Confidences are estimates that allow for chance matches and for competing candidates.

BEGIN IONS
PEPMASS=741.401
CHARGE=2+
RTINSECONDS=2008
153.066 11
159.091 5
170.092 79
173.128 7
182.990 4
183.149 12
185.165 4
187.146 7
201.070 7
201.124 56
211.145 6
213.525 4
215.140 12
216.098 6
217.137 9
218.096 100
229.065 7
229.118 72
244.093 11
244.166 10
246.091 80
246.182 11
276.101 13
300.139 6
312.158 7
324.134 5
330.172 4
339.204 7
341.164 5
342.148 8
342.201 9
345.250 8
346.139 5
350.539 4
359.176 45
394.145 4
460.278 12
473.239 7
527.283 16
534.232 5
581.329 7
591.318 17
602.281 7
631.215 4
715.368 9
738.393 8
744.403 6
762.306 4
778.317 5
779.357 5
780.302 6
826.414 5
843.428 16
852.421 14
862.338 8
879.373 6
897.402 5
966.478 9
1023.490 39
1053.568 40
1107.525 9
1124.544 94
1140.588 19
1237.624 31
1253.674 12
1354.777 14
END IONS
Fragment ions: 473.239 [y3], 602.281 [y4], 715.368 [y5], 843.428 [y6], 1053.568 [y8], 527.283 [y8^2], 1140.588 [y9], 1253.674 [y10], 229.118 [b2], 342.201 [b3], 201.124 [a2], 339.204 [internal PIQ], 581.329 [internal PIQIE]
Candidate peptides:
- VELSPIQIEYYK, very high
Modified residues: none; Chemical formula: C70H108N14O21; Monoisotopic mass: 1480.7813 Da; Share of listed intensity explained: 25%; Backbone bonds with an ion: 7 of 11; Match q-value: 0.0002; Observed mass: 1480.787 Da; Order not fixed by the main ion series: V1-E2, P5-I6, Y10-K12

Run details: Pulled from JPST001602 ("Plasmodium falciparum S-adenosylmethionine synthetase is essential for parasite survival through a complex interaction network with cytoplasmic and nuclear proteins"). Sample details: organism: Plasmodium falciparum; strain: NF54; extract: streptavidin pull-down of biotinylated proteins; method: nanoLC-MS/MS Orbitrap Exploris 480 DDA positive mode. Protein digestion was performed with trypsin. How were the ions fragmented? By HCD.